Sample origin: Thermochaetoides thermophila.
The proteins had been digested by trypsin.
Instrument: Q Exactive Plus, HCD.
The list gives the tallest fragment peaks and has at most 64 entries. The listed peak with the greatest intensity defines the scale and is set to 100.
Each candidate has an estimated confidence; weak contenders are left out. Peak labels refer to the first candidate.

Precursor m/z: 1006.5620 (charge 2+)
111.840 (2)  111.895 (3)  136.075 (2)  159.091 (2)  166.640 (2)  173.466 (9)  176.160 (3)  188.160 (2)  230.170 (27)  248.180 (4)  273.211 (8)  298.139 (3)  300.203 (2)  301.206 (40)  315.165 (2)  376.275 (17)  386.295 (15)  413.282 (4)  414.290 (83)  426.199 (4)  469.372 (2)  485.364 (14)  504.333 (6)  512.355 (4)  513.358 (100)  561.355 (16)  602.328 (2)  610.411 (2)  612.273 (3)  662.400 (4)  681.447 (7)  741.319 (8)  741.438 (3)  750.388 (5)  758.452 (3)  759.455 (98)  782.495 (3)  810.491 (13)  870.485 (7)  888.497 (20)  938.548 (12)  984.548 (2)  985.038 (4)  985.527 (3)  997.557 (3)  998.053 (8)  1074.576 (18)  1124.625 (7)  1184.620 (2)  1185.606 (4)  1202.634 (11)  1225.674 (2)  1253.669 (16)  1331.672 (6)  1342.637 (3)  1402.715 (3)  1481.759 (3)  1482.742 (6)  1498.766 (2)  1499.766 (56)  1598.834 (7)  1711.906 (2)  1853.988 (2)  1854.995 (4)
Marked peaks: 513.358 (b3) | 759.455 (y5) | 414.290 (b2) | 1499.766 (y11) | 301.206 (b1) | 230.170 (intact tag) | 888.497 (y6) | 1074.576 (y7) | 376.275 (y1) | 1253.669 (b9) | 561.355 (y3) | 386.295 (a2) | 485.364 (a3) | 810.491 (b6) | 938.548 (b7) | 1202.634 (y8) | 998.053 (precursor-NH3 2+) | 741.319 (int. PAEQWE) | 273.211 (a1) | 681.447 (b5) | 1598.834 (y12) | 870.485 (y6-H2O) | 1124.625 (b8) | 1331.672 (y9) | 504.333 (y2) | 1482.742 (y11-NH3) | 750.388 (y11 2+) | 426.199 (int. PAEQ) | 662.400 (y4) | 1185.606 (y8-NH3) | 997.557 (precursor-H2O 2+) | 1402.715 (y10) | 741.438 (y5-H2O) | 612.273 (int. PAEQW) | 298.139 (int. PAE) | 1481.759 (y11-H2O) | 782.495 (a6) | 1225.674 (a9) | 159.091 (imm W) | 1184.620 (y8-H2O) | 610.411 (b4) | 1711.906 (y13)
Match: [TMT6plex]-AIVPAEQWEPTGQK[TMT6plex] (near certain, 99%)
Calculated mass: 2011.1144 Da
Precursor error: -2.5 ppm
Bond coverage: 13 of 13
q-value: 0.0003